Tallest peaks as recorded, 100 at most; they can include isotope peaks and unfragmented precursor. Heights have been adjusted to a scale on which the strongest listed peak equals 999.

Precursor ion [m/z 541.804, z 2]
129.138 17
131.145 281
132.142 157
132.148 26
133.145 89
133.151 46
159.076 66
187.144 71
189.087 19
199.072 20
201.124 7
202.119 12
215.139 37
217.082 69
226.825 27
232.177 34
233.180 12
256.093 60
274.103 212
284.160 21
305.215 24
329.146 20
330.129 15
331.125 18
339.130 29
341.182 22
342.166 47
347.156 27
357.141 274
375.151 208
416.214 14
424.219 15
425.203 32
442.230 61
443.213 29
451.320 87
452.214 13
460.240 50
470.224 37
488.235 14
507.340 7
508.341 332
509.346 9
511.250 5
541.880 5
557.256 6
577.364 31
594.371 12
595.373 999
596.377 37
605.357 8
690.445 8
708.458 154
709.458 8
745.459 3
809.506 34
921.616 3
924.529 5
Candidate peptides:
1) TGDTISGK[TMTpro] | 0.99
Chemical formula: C39[13C]7H80N10[15N]2O17 | Explained intensity: 88% | Bonds covered: 6 of 7 | Precursor neutral mass: 1081.593 Da
Ion assignments: tag reporter 129.138; tag reporter 131.145; tag reporter 132.142; tag reporter 132.148; tag reporter 133.145; tag reporter 133.151; b2 159.076; int TI-CO 187.144; int DT-CO 189.087; int DT-H2O 199.072; int IS 201.124; int TI 215.139; int DT 217.082; b3-H2O 256.093; b3 274.103; intact tag 305.215; a4 347.156; b4-H2O 357.141; b4 375.151; y1 451.320; a5 460.240; b5-H2O 470.224; b5 488.235; y2 508.341; y2 M+1 509.346; b6-H2O 557.256; y3-H2O 577.364; y3 595.373; y3 M+1 596.377; y4-H2O 690.445; y4 708.458; y4 M+1 709.458; y5 809.506; y6 924.529

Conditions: Cleavage enzyme: trypsin. Spectra were acquired on Orbitrap Fusion Lumos.